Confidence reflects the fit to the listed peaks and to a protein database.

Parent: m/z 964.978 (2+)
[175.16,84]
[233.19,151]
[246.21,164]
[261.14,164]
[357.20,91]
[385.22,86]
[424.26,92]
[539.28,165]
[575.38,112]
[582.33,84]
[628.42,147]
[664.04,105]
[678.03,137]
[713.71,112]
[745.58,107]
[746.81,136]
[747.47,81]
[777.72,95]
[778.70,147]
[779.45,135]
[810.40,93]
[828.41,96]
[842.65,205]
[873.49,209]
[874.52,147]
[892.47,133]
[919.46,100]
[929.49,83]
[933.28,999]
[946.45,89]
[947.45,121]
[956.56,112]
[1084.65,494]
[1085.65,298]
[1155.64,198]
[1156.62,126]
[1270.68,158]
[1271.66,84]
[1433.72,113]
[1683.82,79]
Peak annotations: {"y2": 246.21, "y3-H2O": 357.20, "y5": 575.38, "b5": 628.42, "b11 2+": 678.03, "b12 2+": 713.71, "y7": 745.58, "b14 2+": 842.65, "b7-NH3": 873.49, "y8": 892.47, "b14": 1683.82}
Peptide candidates:
#1 KEDVRDM[Oxidation]FFAVAEEVK	very strong, 99%
Modifications: oxidation on M7
Formula: C85H133N21O28S
Theoretical neutral mass: 1927.9350 Da
Matched intensity: 24%
Cleavages seen: 6 of 15
Protein: Acetyl-CoA carboxylase, putative (Tb08.10K10.720, Q57YR7)
Protein positions: 234-249
Species: Trypanosoma brucei
Measured neutral mass: 1927.941 Da

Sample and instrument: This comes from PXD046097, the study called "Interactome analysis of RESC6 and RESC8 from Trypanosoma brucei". Sample origin: Trypanosoma brucei. Sample conditions: strain: procyclic form 29-13; material: mitochondrial extract; extract: streptavidin pulldown of biotinylated proteins; genotype: RESC6-TurboID, RESC14 RNAi. The digest was prepared with trypsin. Acquisition details: instrument Orbitrap Fusion Lumos, fragmentation HCD. The fragment scans are low resolution (about ±0.5 m/z).